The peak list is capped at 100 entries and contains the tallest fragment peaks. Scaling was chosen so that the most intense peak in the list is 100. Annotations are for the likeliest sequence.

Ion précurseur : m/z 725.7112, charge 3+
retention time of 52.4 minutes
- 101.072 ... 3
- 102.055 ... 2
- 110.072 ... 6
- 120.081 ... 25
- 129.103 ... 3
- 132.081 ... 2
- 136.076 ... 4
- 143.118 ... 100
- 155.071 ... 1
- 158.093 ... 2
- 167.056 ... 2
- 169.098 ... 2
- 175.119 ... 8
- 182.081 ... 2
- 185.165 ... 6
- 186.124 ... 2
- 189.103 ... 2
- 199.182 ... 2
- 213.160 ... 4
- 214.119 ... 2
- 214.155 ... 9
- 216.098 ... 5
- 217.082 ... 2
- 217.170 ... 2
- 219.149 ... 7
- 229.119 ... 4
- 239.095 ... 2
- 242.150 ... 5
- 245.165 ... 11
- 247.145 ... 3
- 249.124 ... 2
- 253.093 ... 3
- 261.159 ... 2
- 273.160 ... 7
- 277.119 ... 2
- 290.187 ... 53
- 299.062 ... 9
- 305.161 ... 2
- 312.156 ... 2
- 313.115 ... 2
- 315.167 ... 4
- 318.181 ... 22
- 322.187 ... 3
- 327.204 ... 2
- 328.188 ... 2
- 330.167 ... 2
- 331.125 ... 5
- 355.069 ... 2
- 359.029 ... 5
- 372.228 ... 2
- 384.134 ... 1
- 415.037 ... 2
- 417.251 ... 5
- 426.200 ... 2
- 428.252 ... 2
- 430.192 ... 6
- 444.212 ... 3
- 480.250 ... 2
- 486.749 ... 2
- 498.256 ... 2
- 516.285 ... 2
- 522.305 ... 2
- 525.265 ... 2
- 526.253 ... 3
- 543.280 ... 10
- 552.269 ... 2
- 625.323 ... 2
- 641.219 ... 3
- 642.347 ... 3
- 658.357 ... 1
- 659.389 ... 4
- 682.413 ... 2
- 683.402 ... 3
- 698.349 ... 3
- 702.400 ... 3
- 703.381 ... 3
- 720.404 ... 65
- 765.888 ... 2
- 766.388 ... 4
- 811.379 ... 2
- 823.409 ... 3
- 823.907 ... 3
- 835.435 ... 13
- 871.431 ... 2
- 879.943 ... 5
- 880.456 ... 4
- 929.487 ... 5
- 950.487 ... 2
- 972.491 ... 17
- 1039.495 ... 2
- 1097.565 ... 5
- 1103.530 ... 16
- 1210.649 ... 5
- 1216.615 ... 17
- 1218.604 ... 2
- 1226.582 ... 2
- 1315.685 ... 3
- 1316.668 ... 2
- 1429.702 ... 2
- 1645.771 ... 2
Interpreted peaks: 175.119 -> y1, 322.187 -> y2, 522.305 -> y4, 720.404 -> y6, 835.435 -> y7, 972.491 -> y8, 486.749 -> y8^2, 1103.530 -> y9, 552.269 -> y9^2, 1216.615 -> y10, 1315.685 -> y11, 765.888 -> y13^2, 823.409 -> y14^2, 879.943 -> y15^2, 929.487 -> y16^2, 318.181 -> b2, 417.251 -> b3, 158.093 -> y1-17, 305.161 -> y2-17, 702.400 -> y6-18, 703.381 -> y6-17, 871.431 -> y15-17^2, 143.118 -> a1, 290.187 -> a2, 185.165 -> int. VL-28, 186.124 -> int. NV-28, 213.160 -> int. VL, 214.119 -> int. NV, 216.098 -> int. TN, 217.082 -> int. DT, 219.149 -> int. FV-28, 229.119 -> int. LD, 247.145 -> int. FV, 253.093 -> int. HD, 261.159 -> int. IF, 312.156 -> int. LDT-18, 313.115 -> int. DTN-18, 315.167 -> int. TNV, 327.204 -> int. NVL, 328.188 -> int. VLD, 330.167 -> int. LDT, 331.125 -> int. DTN, 384.134 -> int. MHD, 428.252 -> int. TNVL, 430.192 -> int. DTNV, 444.212 -> int. LDTN, 110.072 -> imm(H), 120.081 -> imm(F), 766.388 -> y13^2 isotope, 823.907 -> y14^2 isotope
Sequence: (+57.02)-LFVLDTNVLMHDPTSIFR (likely)
Neutral mass: 2174.112 Da

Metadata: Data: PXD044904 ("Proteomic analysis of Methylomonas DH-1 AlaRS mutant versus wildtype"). Source organism: Methylomonas sp. Cell lysate proteins (100 µg) in TEAB reduced with DTT, alkylated with IAA, trypsin-digested, desalted on Oasis HLB; nanoLC on PepMap C18 50 cm, 130 min gradient; Q Exactive Plus positive mode, data-dependent top 12. Recorded for this sample: strain: DH-1; material: cells; medium: nitrate mineral salts medium with 20% methane. The digestion used trypsin. Spectra from Q Exactive Plus, fragmentation method HCD.